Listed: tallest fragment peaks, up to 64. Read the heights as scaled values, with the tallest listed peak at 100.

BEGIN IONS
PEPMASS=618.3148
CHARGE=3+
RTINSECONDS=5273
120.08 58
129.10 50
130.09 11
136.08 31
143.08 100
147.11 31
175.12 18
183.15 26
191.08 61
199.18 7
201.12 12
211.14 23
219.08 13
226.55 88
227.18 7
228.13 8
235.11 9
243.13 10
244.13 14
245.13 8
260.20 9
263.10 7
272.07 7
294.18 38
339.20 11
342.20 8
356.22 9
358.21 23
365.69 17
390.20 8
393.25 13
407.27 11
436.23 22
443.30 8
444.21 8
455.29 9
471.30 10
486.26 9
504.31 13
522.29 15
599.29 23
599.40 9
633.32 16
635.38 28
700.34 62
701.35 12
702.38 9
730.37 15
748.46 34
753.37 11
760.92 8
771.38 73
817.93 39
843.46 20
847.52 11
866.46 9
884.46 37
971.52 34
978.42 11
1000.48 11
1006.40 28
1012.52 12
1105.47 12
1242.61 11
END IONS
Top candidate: SMDDRIGC[Carbamidomethyl]AVIIEVFK
Confidence: almost certain, 99%
Could also be: none
PTMs: carbamidomethylation on C8
Elemental formula: C80H133N21O25S2
Backbone bonds with an ion: 8 of 15
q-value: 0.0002
Source protein: Peptidase family protein (Ferpe_1936, H9UEP2)
Organism: Fervidobacterium pennivorans
Residues whose order the peaks leave open: S1-M2, D3-A9
Assigned peaks:
- 120.08: immonium F
- 129.10: y1-H2O
- 130.09: y1-NH3
- 147.11: y1
- 191.08: a2
- 219.08: b2
- 294.18: y2
- 342.20: IEV internal
- 356.22: IIE internal
- 393.25: y3
- 522.29: y4
- 635.38: y5
- 748.46: y6
- 771.38: b14-H2O 2+
- 817.93: y14 2+
- 847.52: y7
- 978.42: a9
- 1006.40: b9
- 1105.47: b10
Likely also present: LKDFEPLQIATYFNR/3 at m/z 619.00, with y1 175.12, y3 436.23, b5 633.32, y5 700.34, b6 730.37, b7 843.46, y7 884.46, b8 971.52, y8 1012.52

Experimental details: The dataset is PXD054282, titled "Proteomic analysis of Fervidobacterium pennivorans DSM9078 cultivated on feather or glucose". Origin (species): Fervidobacterium pennivorans DSM 9078. Sample conditions: strain: DSM 9078; genome: CP003260. Cleaved with trypsin. Analysis was carried out on Orbitrap Exploris 480.